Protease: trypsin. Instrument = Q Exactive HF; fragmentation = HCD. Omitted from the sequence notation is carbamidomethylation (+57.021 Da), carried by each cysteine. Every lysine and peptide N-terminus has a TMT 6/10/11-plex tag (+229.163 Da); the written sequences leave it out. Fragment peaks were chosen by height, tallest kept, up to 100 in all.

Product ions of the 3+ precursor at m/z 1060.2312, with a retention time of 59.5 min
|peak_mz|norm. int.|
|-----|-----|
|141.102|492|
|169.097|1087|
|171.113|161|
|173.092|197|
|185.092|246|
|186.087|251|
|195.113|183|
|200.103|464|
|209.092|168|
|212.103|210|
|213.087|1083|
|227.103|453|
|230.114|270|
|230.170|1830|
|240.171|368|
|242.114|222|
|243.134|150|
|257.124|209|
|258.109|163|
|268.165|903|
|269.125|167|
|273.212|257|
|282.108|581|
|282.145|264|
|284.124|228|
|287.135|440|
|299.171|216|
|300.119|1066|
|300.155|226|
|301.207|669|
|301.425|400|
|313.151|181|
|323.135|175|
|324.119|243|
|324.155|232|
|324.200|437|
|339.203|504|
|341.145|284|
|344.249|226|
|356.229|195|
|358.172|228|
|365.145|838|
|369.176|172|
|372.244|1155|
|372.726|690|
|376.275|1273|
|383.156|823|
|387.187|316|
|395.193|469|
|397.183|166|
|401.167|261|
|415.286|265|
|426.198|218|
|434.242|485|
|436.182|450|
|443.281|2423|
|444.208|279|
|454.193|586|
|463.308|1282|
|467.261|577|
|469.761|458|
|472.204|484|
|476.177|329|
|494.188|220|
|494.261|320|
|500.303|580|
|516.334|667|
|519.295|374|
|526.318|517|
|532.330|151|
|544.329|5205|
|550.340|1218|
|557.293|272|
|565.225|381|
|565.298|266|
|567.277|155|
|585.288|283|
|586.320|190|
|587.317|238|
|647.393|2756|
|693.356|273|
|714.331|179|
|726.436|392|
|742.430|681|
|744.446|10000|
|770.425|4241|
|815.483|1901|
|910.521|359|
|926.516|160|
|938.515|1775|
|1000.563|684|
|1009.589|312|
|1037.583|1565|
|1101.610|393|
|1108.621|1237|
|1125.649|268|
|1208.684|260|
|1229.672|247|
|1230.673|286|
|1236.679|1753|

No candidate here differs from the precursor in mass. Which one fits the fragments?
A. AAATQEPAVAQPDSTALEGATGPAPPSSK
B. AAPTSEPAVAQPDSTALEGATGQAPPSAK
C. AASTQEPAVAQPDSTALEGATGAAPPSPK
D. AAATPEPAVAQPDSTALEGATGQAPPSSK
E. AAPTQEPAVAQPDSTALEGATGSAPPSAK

Choice D, AAATPEPAVAQPDSTALEGATGQAPPSSK. How many b and y ions does each candidate match? 12 for A, 3 for B, 4 for C, 20 for D and 3 for E.

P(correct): 99%
Assigned peaks:
PA-CO internal 141.10
PA internal 169.10
AV internal 171.11
AT internal 173.09
PS internal 185.09
GQ internal 186.09
PP internal 195.11
AQ internal 200.10
PE-H2O internal 209.09
GAT-H2O internal 212.10
PD internal 213.09
PE internal 227.10
GAT internal 230.11
tag ion 230.17
LE internal 243.13
GQA internal 257.12
EGA internal 258.11
PAV internal 268.17
TGQ-H2O internal 269.13
a1 273.21
PDS-H2O internal 282.11
PPS internal 282.15
TGQ internal 287.14
VAQ internal 299.17
PDS internal 300.12
LEG internal 300.16
b1 301.21
PEP internal 324.16
y4 2+ 324.20
PAVA internal 339.20
QPD internal 341.15
a2 344.25
ATGQ internal 358.17
PPSS internal 369.18
b2 372.24
y5 2+ 372.73
y1 376.28
PEPA internal 395.19
PDST internal 401.17
a3 415.29
b3 443.28
y2 463.31
PAVAQ internal 467.26
PDSTA internal 472.20
PEPAV internal 494.26
a4 516.33
b4-H2O 526.32
y3-H2O 532.33
b4 544.33
y3 550.34
PEPAVA internal 565.30
PDSTAL internal 585.29
y4 647.39
y5-H2O 726.44
a6 742.43
y5 744.45
b6 770.43
y6 815.48
a8 910.52
y7-NH3 926.52
b8 938.52
y8 1000.56
a9 1009.59
b9 1037.58
y9 1101.61
b10 1108.62
a11 1208.68
y11 1229.67
y11 isotope 1230.67
b11 1236.68